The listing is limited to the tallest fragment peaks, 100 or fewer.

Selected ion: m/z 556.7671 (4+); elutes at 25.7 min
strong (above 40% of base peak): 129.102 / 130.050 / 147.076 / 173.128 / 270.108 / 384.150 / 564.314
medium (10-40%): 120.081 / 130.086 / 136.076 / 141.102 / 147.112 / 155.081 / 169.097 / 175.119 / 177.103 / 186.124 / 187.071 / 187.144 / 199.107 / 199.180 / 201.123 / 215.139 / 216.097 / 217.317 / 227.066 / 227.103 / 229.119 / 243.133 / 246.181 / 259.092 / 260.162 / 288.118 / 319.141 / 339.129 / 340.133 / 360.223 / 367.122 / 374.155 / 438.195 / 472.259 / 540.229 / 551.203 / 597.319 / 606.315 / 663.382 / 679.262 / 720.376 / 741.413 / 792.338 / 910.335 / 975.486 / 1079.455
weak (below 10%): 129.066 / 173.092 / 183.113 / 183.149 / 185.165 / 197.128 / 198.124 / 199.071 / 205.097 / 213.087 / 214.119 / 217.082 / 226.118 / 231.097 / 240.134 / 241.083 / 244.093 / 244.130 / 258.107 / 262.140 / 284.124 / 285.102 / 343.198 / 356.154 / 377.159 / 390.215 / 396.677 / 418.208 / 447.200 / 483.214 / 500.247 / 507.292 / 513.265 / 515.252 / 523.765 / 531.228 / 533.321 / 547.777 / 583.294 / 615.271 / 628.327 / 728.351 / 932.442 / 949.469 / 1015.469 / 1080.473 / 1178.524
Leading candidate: M[Oxidation]HHEQLTEGVPGDNVGFNVK (confident)
Chemical formula: C95H146N28O32S | Monoisotopic mass: 2223.0379 Da | Precursor neutral mass: 2223.039 Da
Peak assignments: 147.112 y(1), 246.181 y(2), 360.223 y(3), 507.292 y(4), 564.314 y(5), 663.382 y(6), 949.469 y(9), 523.765 y(10)(2+), 285.102 b(2), 551.203 b(4), 679.262 b(5), 340.133 b(5)(2+), 792.338 b(6), 396.677 b(6)(2+), 447.200 b(7)(2+), 1079.455 b(9), 540.229 b(9)(2+), 1178.524 b(10), 483.214 b(13)(3+), 129.102 y(1)-H2O, 130.086 y(1)-NH3, 343.198 y(3)-NH3, 932.442 y(9)-NH3, 515.252 y(10)-NH3(2+), 728.351 b(6)-CH4SO, 438.195 b(7)-H2O(2+), 531.228 b(9)-H2O(2+), 270.108 int(PGD), 288.118 int(TEG), 319.141 int(GFN), 384.150 int(PGDN), 418.208 int(NVGF), 120.081 Imm-F

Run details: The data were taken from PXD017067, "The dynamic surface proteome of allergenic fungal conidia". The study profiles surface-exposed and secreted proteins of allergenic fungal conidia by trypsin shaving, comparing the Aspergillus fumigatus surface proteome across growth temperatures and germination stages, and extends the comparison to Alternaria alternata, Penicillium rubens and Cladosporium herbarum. Digestion was done with trypsin. Instrument | Q Exactive.